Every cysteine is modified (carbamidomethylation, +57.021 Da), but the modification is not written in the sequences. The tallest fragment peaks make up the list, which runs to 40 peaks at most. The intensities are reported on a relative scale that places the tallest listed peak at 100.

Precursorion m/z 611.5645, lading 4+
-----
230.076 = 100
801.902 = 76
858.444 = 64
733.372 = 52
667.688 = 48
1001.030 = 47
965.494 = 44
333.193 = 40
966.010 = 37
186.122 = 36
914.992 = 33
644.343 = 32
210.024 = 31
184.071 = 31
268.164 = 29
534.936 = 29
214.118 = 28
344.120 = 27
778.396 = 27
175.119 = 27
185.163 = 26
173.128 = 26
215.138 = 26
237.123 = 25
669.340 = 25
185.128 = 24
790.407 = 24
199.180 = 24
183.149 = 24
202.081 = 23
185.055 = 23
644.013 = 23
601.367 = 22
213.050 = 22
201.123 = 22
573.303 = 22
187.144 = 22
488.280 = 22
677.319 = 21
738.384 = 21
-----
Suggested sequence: NDNVATLLHQSSDRFVAELWK, probability 99%
Elemental formula: C108H167N31O34
Calculated monoisotopic mass: 2442.2292 Da
Explained intensity: 63%
Cleavages seen: 10 of 20
Organism: Homo sapiens
Precursor neutral mass: 2442.229 Da
Stretches of unproven order: N1-D2, S11-L19, W20-K21
Peak assignments: 186.122 -> int NV-CO, 187.144 -> int TL-CO, 202.081 -> a2, 213.050 -> b2-NH3, 214.118 -> int NV, 215.138 -> int TL, 230.076 -> b2, 333.193 -> y2, 344.120 -> b3, 534.936 -> y13+++, 573.303 -> y9-H2O++, 644.013 -> y16+++, 644.343 -> y16+++ M+1, 667.688 -> y17+++, 669.340 -> y11++, 733.372 -> y12++, 801.902 -> y13++, 858.444 -> y14++, 914.992 -> y15++, 965.494 -> y16++, 1001.030 -> y17++

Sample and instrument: Source species: Homo sapiens. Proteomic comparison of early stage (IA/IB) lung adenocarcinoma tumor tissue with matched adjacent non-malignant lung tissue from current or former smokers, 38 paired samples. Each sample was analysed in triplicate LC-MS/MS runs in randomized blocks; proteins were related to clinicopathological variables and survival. The sample: material: lung tissue; clinical group: lung adenocarcinoma tumor; method: nanoLC-MS/MS, Q Exactive Plus, data-dependent, label-free. Precursors were fragmented using HCD.